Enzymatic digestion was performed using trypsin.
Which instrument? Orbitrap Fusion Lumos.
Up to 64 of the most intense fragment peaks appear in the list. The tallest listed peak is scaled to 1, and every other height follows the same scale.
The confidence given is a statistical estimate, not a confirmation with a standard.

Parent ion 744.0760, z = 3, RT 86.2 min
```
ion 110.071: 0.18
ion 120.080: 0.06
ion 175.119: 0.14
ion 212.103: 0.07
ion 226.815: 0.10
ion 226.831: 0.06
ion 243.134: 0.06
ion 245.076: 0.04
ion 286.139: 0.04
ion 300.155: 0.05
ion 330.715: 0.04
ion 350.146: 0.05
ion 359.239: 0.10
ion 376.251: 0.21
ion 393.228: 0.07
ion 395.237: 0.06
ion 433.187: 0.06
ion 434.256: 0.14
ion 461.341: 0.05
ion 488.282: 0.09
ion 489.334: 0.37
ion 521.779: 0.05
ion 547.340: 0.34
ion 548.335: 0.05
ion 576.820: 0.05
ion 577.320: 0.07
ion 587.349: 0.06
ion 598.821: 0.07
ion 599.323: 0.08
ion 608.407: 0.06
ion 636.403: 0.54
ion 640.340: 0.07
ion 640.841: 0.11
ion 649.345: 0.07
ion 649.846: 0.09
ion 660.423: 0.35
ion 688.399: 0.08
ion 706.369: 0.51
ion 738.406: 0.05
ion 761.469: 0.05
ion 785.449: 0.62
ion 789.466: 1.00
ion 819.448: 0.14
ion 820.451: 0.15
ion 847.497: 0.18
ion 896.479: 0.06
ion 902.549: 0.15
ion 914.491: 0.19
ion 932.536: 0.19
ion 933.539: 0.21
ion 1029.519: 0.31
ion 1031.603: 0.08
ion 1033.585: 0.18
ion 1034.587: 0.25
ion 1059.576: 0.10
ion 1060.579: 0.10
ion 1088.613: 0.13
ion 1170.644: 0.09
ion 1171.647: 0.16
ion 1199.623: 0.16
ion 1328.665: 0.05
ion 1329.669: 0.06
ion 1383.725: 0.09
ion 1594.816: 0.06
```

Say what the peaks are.
175.12 (y1+ +R), 359.24 (y3+ +AL), 488.28 (y4+ +E), 587.35 (y5+ +V), 688.40 (y6+ +T), 785.45 (y7+ +P), 393.23 (y7++), 914.49 (y8+ +E), 1029.52 (y9+ +D), 1199.62 (y11+ +GL), 1328.67 (y12+ +E), 434.26 (b1+ +[TMTpro]-E), 547.34 (b2+ +L), 660.42 (b3+ +L), 789.47 (b4+ +E), 902.55 (b5+ +I), 1088.61 (b7+ +EG), 896.48 (y8-H2O+), 761.47 (a4+), 738.41 (parent-NH3+++), 243.13 (internal-LE), 245.08 (internal-DE), 286.14 (internal-GLD), 300.16 (internal-IEG), 1329.67 (y12+ 13C)

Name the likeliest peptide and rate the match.
[TMTpro]-ELLEIEGLDEPTVEALR
Match confidence: 0.99

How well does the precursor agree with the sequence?
A theoretical m/z of 744.0761 puts the error at -0.1 ppm.

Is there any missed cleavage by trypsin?
Missed cleavages: none.

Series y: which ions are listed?
y1, y3, y4, y5, y6, y7, y8, y9, y11 and y12.

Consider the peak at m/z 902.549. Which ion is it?
It is b5+ at m/z 902.549: the first 5 residues (ELLEI), charge 1+.